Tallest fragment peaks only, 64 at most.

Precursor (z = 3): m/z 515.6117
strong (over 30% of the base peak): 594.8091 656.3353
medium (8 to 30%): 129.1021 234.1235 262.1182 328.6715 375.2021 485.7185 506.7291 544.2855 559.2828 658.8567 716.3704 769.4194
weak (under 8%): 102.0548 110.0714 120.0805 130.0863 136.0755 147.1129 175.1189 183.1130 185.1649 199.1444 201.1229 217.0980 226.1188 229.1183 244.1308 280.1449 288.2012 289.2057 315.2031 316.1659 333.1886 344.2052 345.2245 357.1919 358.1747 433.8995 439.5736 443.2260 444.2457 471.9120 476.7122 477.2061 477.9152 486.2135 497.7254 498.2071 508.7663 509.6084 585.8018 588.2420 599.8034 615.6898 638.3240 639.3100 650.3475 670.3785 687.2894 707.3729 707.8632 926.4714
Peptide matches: {"LDKTAEAEGWLRR": "almost certain, 99%"}
PTMs: none
Chemical formula: C67H109N21O21
Theoretical neutral mass: 1543.8107 Da
Mass error: +1.7 ppm
Intensity explained: 29%
Bond coverage: 8 of 12
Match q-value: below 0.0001
Source protein: Glucose-6-phosphate isomerase (pgi, B2UNS2)
Protein positions: 209-221
Species: Akkermansia muciniphila
Order not shown by the fragments: A7-E8, G9-R12
Annotated peaks: 102.0548 (immonium E), 175.1189 (y(1)), 201.1229 (a(2)), 229.1183 (b(2)), 344.2052 (y(5)^2), 357.1919 (int(GWL)), 439.5736 (y(11)^3), 444.2457 (y(7)^2), 477.9152 (y(12)^3), 508.7663 (y(8)^2), 509.6084 (precursor-H2O^3), 544.2855 (y(9)^2), 585.8018 (y(10)-H2O^2), 594.8091 (y(10)^2), 650.3475 (y(11)-NH3^2), 658.8567 (y(11)^2), 670.3785 (y(5)-NH3), 707.8632 (y(12)-NH3^2), 716.3704 (y(12)^2)
Likely co-fragmented peptide: NFLPPESAR/2 at m/z 515.77, with 262.1182 (b(2)), 333.1886 (y(3)), 375.2021 (b(3)), 559.2828 (y(5)), 656.3353 (y(6)), 769.4194 (y(7))

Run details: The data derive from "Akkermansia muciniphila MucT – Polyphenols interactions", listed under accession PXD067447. The specimen is from Akkermansia muciniphila ATCC BAA-835. The sample: strain: MucT (ATCC BAA-835); material: cells; medium: basal medium; treatment: vehicle control; time: 21 h. Digestion enzyme: trypsin. Measured on Orbitrap Exploris 480 (HCD).